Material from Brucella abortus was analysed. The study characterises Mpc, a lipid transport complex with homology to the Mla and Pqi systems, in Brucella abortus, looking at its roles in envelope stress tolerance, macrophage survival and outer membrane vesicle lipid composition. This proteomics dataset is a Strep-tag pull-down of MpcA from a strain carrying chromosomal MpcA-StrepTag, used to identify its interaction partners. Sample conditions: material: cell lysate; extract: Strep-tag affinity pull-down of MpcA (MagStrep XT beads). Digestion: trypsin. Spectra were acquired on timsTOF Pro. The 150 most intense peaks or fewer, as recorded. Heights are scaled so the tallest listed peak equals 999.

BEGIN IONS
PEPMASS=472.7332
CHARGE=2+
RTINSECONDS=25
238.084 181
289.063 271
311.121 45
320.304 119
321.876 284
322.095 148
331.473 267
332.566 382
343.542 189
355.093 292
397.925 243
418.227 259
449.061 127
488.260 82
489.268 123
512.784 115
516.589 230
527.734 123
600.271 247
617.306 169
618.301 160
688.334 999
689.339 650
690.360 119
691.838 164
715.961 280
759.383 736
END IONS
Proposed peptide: NAAAEAGNAR
Certainty: fairly confident
Modified residues: none; Chemical formula: C36H61N15O15; From protein: Phosphatase, Ppx/GppA family (BruAb2_0544, Q578H3); Protein positions: 29-38; Taxon: Brucella abortus
Marked peaks:
m/z 488.260: y5
m/z 600.271: y6-NH3
m/z 617.306: y6
m/z 688.334: y7
m/z 689.339: y7 isotope
m/z 759.383: y8